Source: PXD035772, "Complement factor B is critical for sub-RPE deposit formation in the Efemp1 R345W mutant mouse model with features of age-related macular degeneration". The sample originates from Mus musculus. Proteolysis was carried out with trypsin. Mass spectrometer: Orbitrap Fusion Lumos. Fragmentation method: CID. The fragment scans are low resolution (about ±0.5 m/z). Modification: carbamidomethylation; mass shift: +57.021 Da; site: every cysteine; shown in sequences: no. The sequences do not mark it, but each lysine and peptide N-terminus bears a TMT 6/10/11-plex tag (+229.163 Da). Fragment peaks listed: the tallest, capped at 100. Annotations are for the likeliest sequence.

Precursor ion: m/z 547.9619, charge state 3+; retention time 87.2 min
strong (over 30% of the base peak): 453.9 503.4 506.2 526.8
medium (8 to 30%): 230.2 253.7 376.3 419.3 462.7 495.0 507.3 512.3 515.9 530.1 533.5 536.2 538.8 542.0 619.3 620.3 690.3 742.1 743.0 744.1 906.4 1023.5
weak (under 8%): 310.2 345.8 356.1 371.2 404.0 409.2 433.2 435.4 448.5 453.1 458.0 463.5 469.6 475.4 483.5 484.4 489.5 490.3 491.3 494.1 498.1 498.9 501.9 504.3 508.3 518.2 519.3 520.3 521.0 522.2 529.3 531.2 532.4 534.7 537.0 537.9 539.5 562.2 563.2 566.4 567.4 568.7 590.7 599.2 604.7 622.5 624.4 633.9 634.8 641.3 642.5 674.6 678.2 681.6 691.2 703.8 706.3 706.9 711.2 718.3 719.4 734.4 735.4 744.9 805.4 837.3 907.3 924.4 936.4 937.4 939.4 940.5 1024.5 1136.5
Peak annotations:
506.2,y4
503.4,b7-H2O++
453.9,b6-H2O++
619.3,y5
419.3,b5++
507.3,y4 13C
462.7,b6++
690.3,b4
512.3,b7++
253.7,y4++
1023.5,b7
620.3,y5 13C
906.4,b6-H2O
542.0,parent-H2O+++
562.2,b3
491.3,b2
409.2,y3
805.4,y7
718.3,y6
907.3,b6-H2O 13C
1024.5,b7 13C
924.4,b6
1136.5,b8
837.3,b5
691.2,b4 13C
Top candidate: NM(+15.99)AQFSVLPPRH
Posterior probability: 99%
PTMs: oxidation on M2 | Elemental formula: C70[13C]4H117N20[15N]O19S | Calculated monoisotopic mass: 1640.8660 Da | Mass error: -1.3 ppm | Matched intensity: 45% | Bond coverage: 8 of 11 | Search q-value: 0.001 | Source protein: S-methyl-5'-thioadenosine phosphorylase (Mtap, Q9CQ65) | Position in protein: 272-283 | Protein's organism: Mus musculus | Stretches of unproven order: N1-M2, P10-H12